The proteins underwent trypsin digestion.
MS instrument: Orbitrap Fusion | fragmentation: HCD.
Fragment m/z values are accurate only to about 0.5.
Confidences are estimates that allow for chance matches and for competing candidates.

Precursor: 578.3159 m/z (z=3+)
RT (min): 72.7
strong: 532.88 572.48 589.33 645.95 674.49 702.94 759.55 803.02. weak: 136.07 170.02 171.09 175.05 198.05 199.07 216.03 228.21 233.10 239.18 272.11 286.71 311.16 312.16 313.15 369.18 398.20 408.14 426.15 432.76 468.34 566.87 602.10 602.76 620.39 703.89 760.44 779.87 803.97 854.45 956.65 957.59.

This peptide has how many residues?
16 residues in total.

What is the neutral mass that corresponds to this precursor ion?
1731.926 Da, which is the difference m/z − 1.00728 multiplied by 3.

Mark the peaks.
175.05 -> y1 +R; 286.71 -> y5(2+); 432.76 -> y7(2+) +YE; 468.34 -> y8(2+) +A; 532.88 -> y9(2+) +E; 589.33 -> y10(2+) +I; 645.95 -> y11(2+) +L; 674.49 -> y12(2+) +G; 702.94 -> y13(2+) +G; 759.55 -> y14(2+) +L; 803.02 -> y15(2+) +S; 216.03 -> b2 +QS; 779.87 -> b15(2+); 198.05 -> b2-H2O; 311.16 -> b3-H2O; 312.16 -> b3-NH3; 369.18 -> b4-NH3; 426.15 -> b5-NH3 or b9-H2O(2+); 136.07 -> imm(Y)

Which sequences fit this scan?
QSLGGLIEAYEAVARR [firm]

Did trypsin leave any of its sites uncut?
1 missed, following R15.

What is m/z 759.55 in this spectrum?
At m/z 759.55: y14(2+), corresponding to the last 14 residues (LGGLIEAYEAVARR), charge 2+.